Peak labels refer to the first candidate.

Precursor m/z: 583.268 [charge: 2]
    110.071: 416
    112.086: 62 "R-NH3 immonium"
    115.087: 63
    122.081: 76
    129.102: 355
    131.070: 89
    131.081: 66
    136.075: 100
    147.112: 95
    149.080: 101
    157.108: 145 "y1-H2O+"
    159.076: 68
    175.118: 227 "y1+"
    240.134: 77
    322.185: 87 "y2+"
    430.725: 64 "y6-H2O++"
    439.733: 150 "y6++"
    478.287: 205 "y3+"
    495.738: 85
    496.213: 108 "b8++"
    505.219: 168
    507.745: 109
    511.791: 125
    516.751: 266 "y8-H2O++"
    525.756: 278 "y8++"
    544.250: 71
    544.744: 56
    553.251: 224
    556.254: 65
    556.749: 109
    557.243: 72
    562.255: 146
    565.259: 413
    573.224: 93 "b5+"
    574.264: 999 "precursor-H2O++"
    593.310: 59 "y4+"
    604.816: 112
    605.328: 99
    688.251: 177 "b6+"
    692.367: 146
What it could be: {"DGDREDRFR": 0.99}
Modifications: none; Chemical formula: C46H72N18O18; Share of listed intensity explained: 45%; Backbone bonds with an ion: 6 of 8; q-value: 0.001; Source protein: Eukaryotic translation initiation factor 3 subunit A (Eif3a, P23116); Residues: 1193-1201; Observed mass: 1164.521 Da

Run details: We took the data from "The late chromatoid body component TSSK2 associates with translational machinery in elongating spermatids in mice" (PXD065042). Biological source: Mus musculus. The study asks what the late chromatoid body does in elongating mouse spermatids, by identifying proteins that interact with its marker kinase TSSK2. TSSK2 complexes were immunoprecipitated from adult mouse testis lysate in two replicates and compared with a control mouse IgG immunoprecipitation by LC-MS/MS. Sample conditions: strain: C57BL/6; material: testis lysate; treatment: anti-TSSK2 immunoprecipitation; extract: co-immunoprecipitation on Protein G beads. Digest: trypsin. Spectra were recorded on Q Exactive HF using HCD fragmentation.